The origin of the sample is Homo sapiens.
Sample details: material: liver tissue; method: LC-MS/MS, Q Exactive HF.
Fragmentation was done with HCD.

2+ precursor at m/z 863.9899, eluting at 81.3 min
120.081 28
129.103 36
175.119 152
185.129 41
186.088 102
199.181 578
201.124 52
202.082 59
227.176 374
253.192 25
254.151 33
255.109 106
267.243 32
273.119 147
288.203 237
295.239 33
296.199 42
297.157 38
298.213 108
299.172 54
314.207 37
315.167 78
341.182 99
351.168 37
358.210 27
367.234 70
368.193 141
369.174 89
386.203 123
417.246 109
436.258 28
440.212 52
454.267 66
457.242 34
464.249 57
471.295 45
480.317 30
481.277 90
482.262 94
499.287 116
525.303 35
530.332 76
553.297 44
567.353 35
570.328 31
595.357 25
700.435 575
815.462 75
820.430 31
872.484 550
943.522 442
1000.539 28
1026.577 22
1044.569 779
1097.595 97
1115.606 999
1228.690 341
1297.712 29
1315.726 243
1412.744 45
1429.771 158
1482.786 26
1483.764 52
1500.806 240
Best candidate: LIANSLATAGDGLIELR
Match confidence: 99%
Next best: none in contention
Modifications: none | Chemical formula: C75H131N21O25 | Error: +1.6 ppm | Matched intensity: 86% | Organism: Homo sapiens | Precursor neutral mass: 1725.965 Da
Explained peaks: {"y1+": 175.119, "internal-IA": 185.129, "internal-AN": 186.088, "a2+": 199.181, "internal-SL": 201.124, "internal-NS": 202.082, "b2+": 227.176, "internal-ANS-H2O": 255.109, "internal-ANS": 273.119, "y2+": 288.203, "internal-NSL-H2O": 297.157, "b3+": 298.213, "internal-IAN": 299.172, "internal-NSL": 315.167, "internal-IANS": 386.203, "y3+": 417.246, "a5+": 471.295, "b5-H2O+": 481.277, "b5-NH3+": 482.262, "b5+": 499.287, "y4+": 530.332, "y6+": 700.435, "y7+": 815.462, "y8+": 872.484, "y9+": 943.522, "y10+": 1044.569, "y11-H2O+": 1097.595, "y11+": 1115.606, "y12+": 1228.690, "y13-H2O+": 1297.712, "y13+": 1315.726, "y14-NH3+": 1412.744, "y14+": 1429.771, "y15-H2O+": 1482.786, "y15-NH3+": 1483.764, "y15+": 1500.806}